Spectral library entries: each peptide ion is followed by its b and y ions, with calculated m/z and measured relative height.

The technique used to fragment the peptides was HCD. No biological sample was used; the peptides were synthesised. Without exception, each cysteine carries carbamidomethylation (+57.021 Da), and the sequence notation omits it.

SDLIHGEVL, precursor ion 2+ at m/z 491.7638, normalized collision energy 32
132.1019,74 y1
203.0663,17 b2
231.1703,12 y2
316.1503,16 b3
376.6823,4 b7++
429.2344,4 b4
554.2933,15 y5
566.2933,21 b5
623.3148,18 b6
667.3774,6 y6
752.3574,100 b7
780.4614,8 y7
851.4258,32 b8
895.4883,4 y8

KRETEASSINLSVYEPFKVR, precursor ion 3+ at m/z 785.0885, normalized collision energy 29
175.1190,28 y1
274.1874,7 y2
323.7054,23 y5++
401.7063,3 b7++
402.2823,5 y3
445.2223,15 b8++
469.7584,17 y7++
501.7644,17 b9++
519.2925,11 y8++
549.3508,5 y4
558.7858,64 b10++
562.8086,13 y9++
615.3279,32 b11++
619.3506,7 y10++
644.3362,9 b5
646.4035,92 y5
658.8439,26 b12++
676.3721,4 y11++
708.3781,12 b13++
715.3734,9 b6
775.4461,42 y6
789.9097,4 b14++
802.4053,9 b7
854.4310,8 b15++
889.4374,15 b8
938.5094,100 y7
1002.5214,18 b9
1037.5779,34 y8
1116.5643,20 b10
1124.6099,62 y9
1229.6484,6 b11
1237.6940,11 y10
1351.7368,6 y11

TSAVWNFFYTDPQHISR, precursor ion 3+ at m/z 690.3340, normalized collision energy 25
175.1190,3 y1
189.0870,20 b2
256.6506,1 y4++
260.1241,42 b3
262.1510,7 y2
359.1925,23 b4
369.2063,14 y6++
375.2350,4 y3
426.7198,2 y7++
477.2436,5 y8++
512.2939,6 y4
545.2719,7 b5
558.7753,11 y9++
632.3094,20 y10++
640.3525,1 y5
659.3148,2 b6
705.8437,26 y11++
737.4053,29 y6
762.8651,42 y12++
806.3832,2 b7
847.8835,11 b14++
852.4323,7 y7
855.9048,100 y13++
905.4390,31 y14++
940.9576,37 y15++
953.4799,17 y8
984.4736,4 y16++
1116.5432,12 y9
1263.6117,9 y10
1410.6801,3 y11
1524.7230,1 y12

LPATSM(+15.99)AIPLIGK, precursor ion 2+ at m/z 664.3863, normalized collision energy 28
147.1128,7 y1
204.1343,49 y2
211.1441,23 b2
282.1812,12 b3
317.2183,21 y3
356.2418,1 y7++
383.2289,8 b4
429.7595,1 y8++
430.3024,2 y4
470.2609,2 b5
473.2755,2 y9++
523.7994,3 y10++
527.3552,71 y5
559.3179,2 y11++
607.8443,100 y12++
617.2963,3 b6
640.4392,8 y6
688.3334,26 b7
711.4763,11 y7
801.4175,29 b8
858.5117,7 y8
898.4703,4 b9
945.5438,15 y9
1011.5543,14 b10
1046.5914,14 y10
1117.6285,16 y11
1124.6384,6 b11
1181.6599,1 b12
1214.6813,3 y12

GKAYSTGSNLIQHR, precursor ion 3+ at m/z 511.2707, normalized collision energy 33
156.5926,2 y2++
175.1190,26 y1
186.1237,49 b2
220.6219,2 y3++
257.1608,16 b3
277.1639,8 y4++
312.1779,33 y2
333.7059,6 y5++
390.7274,5 y6++
420.2242,8 b4
433.7038,2 b9++
434.2434,6 y7++
440.2365,100 y3
462.7541,12 y8++
490.2458,5 b10++
507.2562,3 b5
513.2780,20 y9++
553.3205,84 y4
556.7940,34 y10++
608.3038,3 b6
638.3256,22 y11++
665.3253,13 b7
666.4045,21 y5
673.8442,32 y12++
752.3574,5 b8
780.4475,12 y6
866.4003,24 b9
924.5010,18 y8
979.4843,10 b10
1025.5487,9 y9
1092.5684,1 b11
1112.5807,13 y10

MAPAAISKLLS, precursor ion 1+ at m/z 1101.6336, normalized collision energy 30
203.0849,2 b2
219.1339,1 y2
300.1376,5 b3
332.2180,1 y3
371.1747,16 b4
442.2119,70 b5
460.3130,16 y4
547.3450,25 y5
555.2960,51 b6
642.3279,17 b7
660.4291,5 y6
731.4662,3 y7
770.4229,19 b8
883.5070,100 b9
899.5560,17 y9
970.5931,2 y10
996.5911,46 b10

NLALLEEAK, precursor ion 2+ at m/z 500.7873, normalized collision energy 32
147.1128,10 y1
218.1499,11 y2
228.1343,40 b2
299.1714,21 b3
347.1925,8 y3
412.2554,2 b4
476.2351,16 y4
589.3192,28 y5
702.4033,40 y6
773.4404,100 y7
886.5244,3 y8

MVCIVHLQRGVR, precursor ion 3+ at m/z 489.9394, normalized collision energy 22
175.1190,1 y1
231.1162,11 b2
308.1879,1 y5++
364.7299,2 y6++
391.1468,5 b3
433.2594,5 y7++
482.7936,11 y8++
504.2309,1 b4
539.3356,15 y9++
603.2993,1 b5
619.3510,100 y10++
647.3495,1 b11++
668.8851,18 y11++
740.3582,1 b6

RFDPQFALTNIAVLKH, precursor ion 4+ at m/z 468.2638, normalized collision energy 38
156.0768,46 y1
210.1055,1 b3++
258.6319,1 b4++
284.1717,10 y2
304.1768,7 b2
322.6612,1 b5++
340.7263,1 y6++
396.1954,1 b6++
397.2558,9 y3
397.7478,1 y7++
419.2037,100 b3
431.7140,1 b7++
448.2716,3 y8++
488.2560,1 b8++
496.3242,6 y4
504.8137,1 y9++
516.2565,9 b4
540.3322,1 y10++
567.3613,13 y5
613.8664,1 y11++
644.3151,26 b5
680.4454,4 y6
791.3835,3 b6
794.4883,4 y7
862.4206,2 b7
895.5359,4 y8
975.5047,1 b8
1008.6201,1 y9

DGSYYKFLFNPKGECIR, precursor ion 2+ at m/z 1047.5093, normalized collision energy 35
173.0557,17 b2
175.1190,53 y1
260.0877,100 b3
288.2030,11 y2
423.1510,21 b4
448.2337,27 y3
577.2762,6 y4
586.2144,9 b5
634.2977,29 y5
714.3093,2 b6
762.3927,6 y6
859.4454,70 y7
973.4884,31 y8